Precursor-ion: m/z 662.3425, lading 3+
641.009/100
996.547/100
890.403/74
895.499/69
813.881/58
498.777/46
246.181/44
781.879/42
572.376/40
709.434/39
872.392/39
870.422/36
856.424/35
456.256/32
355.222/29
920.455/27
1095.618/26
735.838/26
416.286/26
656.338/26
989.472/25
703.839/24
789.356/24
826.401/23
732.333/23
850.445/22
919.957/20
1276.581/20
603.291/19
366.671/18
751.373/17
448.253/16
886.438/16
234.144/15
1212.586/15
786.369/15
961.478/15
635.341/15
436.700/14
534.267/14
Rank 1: RAVEM(ox)EGTVTGEHGVGLVK
Estimated confidence: 99%
Alternative assignments: none close
Calculated monoisotopic mass: 1984.0048 Da
Mass error: +0.5 ppm
Backbone bonds with an ion: 14 of 18
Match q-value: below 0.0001
Source protein: D-lactate dehydrogenase (cytochrome) (CTHT_0073400, G0SHU4)
Protein's organism: Chaetomium thermophilum
Precursor neutral mass: 1984.006 Da
Stretches of unproven order: R1-E4, G11-E12
Explained peaks: y2 at 246.181; y7^2 at 355.222; b6^2 at 366.671; y4 at 416.286; b8-18^2 at 436.700; y9^2 at 448.253; b4 at 456.256; y10^2 at 498.777; y6 at 572.376; b5 at 603.291; precursor-64^3 at 641.009; precursor-18^3 at 656.338; y7 at 709.434; b6 at 732.333; b14^2 at 735.838; b7 at 789.356; b16^2 at 813.881; b8-64 at 826.401; b17^2 at 870.422; b8-18 at 872.392; b8 at 890.403; y9 at 895.499; b18^2 at 919.957; b18^2 iso1 at 920.455; a9 at 961.478; b9 at 989.472; y10 at 996.547; y11 at 1095.618; b12-64 at 1212.586; b12 at 1276.581

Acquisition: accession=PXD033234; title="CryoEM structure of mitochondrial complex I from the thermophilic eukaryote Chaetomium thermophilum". Organism(s): Thermochaetoides thermophila. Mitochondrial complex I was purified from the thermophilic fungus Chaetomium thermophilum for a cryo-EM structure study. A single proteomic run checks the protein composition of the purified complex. The sample: material: purified mitochondrial complex I. Digestion of the proteins employed trypsin. Mass spectrometer Orbitrap Fusion Lumos, fragmentation HCD.